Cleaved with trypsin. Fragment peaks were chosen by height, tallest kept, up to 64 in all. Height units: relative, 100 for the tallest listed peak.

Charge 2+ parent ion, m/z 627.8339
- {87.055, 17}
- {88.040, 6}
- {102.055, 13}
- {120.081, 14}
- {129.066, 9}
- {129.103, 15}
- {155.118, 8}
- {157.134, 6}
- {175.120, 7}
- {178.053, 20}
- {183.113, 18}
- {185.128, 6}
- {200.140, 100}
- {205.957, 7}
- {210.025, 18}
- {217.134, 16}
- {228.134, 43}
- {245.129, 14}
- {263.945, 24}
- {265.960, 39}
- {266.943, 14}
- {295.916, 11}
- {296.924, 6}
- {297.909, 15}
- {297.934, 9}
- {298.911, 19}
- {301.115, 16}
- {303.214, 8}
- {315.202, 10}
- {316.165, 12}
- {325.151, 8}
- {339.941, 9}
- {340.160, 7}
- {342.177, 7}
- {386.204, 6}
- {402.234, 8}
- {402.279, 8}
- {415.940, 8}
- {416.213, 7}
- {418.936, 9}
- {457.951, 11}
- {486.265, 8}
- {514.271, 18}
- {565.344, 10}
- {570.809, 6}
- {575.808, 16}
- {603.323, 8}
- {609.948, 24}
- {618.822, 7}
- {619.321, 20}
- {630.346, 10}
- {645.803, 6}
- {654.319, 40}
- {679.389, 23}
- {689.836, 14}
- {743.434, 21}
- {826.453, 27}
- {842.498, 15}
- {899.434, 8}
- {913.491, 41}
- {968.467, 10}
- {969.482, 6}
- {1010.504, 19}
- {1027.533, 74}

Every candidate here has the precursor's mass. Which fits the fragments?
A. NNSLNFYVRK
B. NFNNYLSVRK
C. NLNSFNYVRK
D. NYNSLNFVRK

NLNSFNYVRK, candidate C. Tally of matched b and y ions: 5 for A, 3 for B, 11 for C and 3 for D.

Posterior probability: 99%
Peak annotations:
  87.06 a(1)
  120.08 Imm-F
  129.10 y(1)-H2O
  200.14 a(2)
  228.13 b(2)
  303.21 y(2)
  325.15 b(3)-NH3
  342.18 b(3)
  402.28 y(3)
  514.27 y(8)^2
  565.34 y(4)
  570.81 y(9)^2
  618.82 precursor-H2O^2
  619.32 precursor-NH3^2
  679.39 y(5)
  826.45 y(6)
  913.49 y(7)
  1010.50 y(8)-NH3
  1027.53 y(8)